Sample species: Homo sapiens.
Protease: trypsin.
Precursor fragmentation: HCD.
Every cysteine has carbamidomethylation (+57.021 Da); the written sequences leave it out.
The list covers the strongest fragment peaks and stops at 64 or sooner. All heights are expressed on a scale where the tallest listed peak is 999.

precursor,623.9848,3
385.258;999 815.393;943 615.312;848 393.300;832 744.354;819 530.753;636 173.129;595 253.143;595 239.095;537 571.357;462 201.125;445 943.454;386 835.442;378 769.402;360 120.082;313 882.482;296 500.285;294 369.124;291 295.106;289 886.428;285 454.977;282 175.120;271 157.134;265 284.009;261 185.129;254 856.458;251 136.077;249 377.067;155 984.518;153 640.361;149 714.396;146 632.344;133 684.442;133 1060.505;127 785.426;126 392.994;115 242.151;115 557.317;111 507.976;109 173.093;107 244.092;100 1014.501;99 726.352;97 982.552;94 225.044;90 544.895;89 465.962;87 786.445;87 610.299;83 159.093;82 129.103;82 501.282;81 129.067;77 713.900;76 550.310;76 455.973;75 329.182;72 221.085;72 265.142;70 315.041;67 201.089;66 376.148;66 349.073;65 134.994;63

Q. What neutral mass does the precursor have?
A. 1868.933 Da, calculated as (m/z − 1.00728) × 3.

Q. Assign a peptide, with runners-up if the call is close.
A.
#1 ALLQMVEAAGAAEDDPLR: 99%

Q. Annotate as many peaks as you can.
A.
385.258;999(y3) 815.393;943(y7) 615.312;848(y5) 393.300;832(?) 744.354;819(y6) 530.753;636(?) 173.129;595(?) 253.143;595(?) 239.095;537(?) 571.357;462(?) 201.125;445(?) 943.454;386(y9) 835.442;378(?) 769.402;360(?) 120.082;313(?) 882.482;296(?) 500.285;294(y4) 369.124;291(?) 295.106;289(?) 886.428;285(y8) 454.977;282(?) 175.120;271(y1) 157.134;265(a2) 284.009;261(?) 185.129;254(b2) 856.458;251(b8) 136.077;249(?) 377.067;155(?) 984.518;153(b10) 640.361;149(?) 714.396;146(?) 632.344;133(?) 684.442;133(?) 1060.505;127(?) 785.426;126(b7) 392.994;115(?) 242.151;115(?) 557.317;111(b5) 507.976;109(?) 173.093;107(?) 244.092;100(?) 1014.501;99(y10) 726.352;97(y6-18) 982.552;94(?) 225.044;90(?) 544.895;89(?) 465.962;87(?) 786.445;87(?) 610.299;83(?) 159.093;82(?) 129.103;82(?) 501.282;81(?) 129.067;77(?) 713.900;76(?) 550.310;76(?) 455.973;75(?) 329.182;72(?) 221.085;72(?) 265.142;70(?) 315.041;67(?) 201.089;66(?) 376.148;66(?) 349.073;65(?) 134.994;63(?)